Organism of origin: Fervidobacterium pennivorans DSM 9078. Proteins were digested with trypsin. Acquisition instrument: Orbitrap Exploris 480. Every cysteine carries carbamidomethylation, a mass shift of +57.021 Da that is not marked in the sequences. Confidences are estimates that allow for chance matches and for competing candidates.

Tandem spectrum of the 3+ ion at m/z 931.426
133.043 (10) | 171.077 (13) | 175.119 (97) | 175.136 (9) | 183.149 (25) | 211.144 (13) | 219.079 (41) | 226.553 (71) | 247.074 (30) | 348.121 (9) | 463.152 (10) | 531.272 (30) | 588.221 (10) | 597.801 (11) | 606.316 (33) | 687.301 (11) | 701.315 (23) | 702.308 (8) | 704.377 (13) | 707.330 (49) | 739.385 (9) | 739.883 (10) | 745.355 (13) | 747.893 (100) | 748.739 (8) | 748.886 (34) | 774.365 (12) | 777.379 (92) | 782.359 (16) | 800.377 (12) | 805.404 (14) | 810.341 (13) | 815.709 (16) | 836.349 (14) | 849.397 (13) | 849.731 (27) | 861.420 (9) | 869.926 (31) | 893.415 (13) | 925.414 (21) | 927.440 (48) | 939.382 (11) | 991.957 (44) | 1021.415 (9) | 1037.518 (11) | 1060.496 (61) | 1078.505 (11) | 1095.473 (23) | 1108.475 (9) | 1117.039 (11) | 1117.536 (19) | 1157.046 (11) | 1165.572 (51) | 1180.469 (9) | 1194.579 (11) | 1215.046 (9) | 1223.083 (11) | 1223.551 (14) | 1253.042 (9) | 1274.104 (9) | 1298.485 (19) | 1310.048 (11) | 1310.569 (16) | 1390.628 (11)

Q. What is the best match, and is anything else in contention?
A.
#1 DMTDPLHEDEDSPVPGLTHRYPDR | secure, 99%

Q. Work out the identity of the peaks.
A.
175.119  y1
606.316  y10 2+
704.377  y12 2+
747.893  y13 2+
805.404  y14 2+
869.926  y15 2+
927.440  y16 2+
991.957  y17 2+
1060.496  y18 2+
1117.039  y19 2+
1165.572  y20 2+
1223.083  y21 2+
849.397  y22 3+
247.074  b2
348.121  b3
463.152  b4
810.341  b7
939.382  b8
1298.485  b11
597.801  y10-NH3 2+
739.385  y13-NH3 2+
861.420  y15-NH3 2+
1157.046  y20-NH3 2+
219.079  a2
925.414  precursor-H2O 3+
183.149  PL-CO internal
211.144  PL internal
739.883  y13-NH3 2+ 13C
849.731  y22 3+ 13C
1117.536  y19 2+ 13C